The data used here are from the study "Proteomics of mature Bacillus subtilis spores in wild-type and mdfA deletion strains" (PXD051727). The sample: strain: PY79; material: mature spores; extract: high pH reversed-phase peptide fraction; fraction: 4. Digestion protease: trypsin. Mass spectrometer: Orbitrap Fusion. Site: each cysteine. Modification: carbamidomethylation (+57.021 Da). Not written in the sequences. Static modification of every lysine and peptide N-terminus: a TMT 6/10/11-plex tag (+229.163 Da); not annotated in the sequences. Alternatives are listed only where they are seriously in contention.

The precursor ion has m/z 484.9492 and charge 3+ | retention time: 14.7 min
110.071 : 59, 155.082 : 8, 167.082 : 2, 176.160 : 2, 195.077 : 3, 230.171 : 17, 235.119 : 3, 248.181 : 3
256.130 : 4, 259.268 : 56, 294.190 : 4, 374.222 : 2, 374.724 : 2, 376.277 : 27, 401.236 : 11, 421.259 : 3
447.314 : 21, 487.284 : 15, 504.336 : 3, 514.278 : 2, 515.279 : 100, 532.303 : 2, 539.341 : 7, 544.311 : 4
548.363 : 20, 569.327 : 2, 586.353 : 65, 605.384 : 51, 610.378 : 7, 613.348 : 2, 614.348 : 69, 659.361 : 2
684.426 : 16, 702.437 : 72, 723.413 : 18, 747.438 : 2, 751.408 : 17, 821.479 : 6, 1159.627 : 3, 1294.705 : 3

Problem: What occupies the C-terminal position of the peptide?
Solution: Lysine (K)

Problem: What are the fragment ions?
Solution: 110.071 [immonium H]; 155.082 [internal PG]; 230.171 [cleaved tag]; 235.119 [internal HP]; 256.130 [internal PGT]; 294.190 [y4-H2O++]; 376.277 [y1]; 401.236 [b2]; 447.314 [y2]; 487.284 [a3]; 515.279 [b3]; 548.363 [y3]; 586.353 [a4]; 605.384 [y4]; 614.348 [b4]; 684.426 [y5-H2O]; 702.437 [y5]; 723.413 [a5]; 751.408 [b5]; 821.479 [y6-H2O]

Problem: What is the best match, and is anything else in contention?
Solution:
#1 GNNVHPGTAK (0.99)